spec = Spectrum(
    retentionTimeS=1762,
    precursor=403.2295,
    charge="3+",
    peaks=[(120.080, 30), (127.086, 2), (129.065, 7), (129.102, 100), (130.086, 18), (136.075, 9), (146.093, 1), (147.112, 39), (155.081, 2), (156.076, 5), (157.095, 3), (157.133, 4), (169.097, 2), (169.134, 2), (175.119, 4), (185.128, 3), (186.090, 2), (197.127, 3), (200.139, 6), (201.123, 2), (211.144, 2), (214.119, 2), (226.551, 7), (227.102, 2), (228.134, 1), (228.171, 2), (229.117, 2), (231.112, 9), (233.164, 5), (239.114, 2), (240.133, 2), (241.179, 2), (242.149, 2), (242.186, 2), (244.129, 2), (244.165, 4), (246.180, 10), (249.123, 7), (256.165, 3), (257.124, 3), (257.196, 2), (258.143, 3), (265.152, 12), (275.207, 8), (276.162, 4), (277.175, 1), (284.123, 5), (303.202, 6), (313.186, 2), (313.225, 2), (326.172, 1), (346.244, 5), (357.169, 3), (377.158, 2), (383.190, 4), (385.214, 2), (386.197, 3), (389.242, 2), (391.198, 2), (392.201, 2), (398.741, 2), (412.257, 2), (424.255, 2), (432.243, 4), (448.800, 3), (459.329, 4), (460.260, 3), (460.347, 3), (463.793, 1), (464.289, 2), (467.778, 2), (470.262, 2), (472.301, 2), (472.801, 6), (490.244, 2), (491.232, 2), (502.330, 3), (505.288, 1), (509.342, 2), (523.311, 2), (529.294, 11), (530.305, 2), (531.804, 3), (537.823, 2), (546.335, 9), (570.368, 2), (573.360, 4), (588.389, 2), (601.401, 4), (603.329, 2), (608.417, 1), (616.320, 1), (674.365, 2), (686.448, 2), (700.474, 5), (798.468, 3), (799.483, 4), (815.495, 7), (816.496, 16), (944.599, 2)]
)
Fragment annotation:
y1-H2O	129.102
y1	147.112
y1-NH3	130.086
b2	129.065
y5	573.360
y9-NH3^2	531.804
y2-H2O	258.143
b3	257.124
y3	389.242
b3-H2O	239.114
y6	686.448
y7^2	412.257
y8-NH3^2	467.778
Plausible peptides:
* GAQQHIIALEK (0.50)
* GAQQHLIALEK (0.50)
Mass alone cannot separate the I and L versions.
Likely interfering peptide: IFKDLQLAKK, charge 3, m/z 401.92; its peaks: y2 275.207, y3 346.244, y4 459.329, y6 700.474, y7 815.495

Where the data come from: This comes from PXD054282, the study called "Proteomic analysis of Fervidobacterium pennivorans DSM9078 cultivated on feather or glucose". The origin of the sample is Fervidobacterium pennivorans DSM 9078. Recorded for this sample: strain: DSM 9078; genome: CP003260. Cleaved with trypsin. What were the spectra measured on? Orbitrap Exploris 480.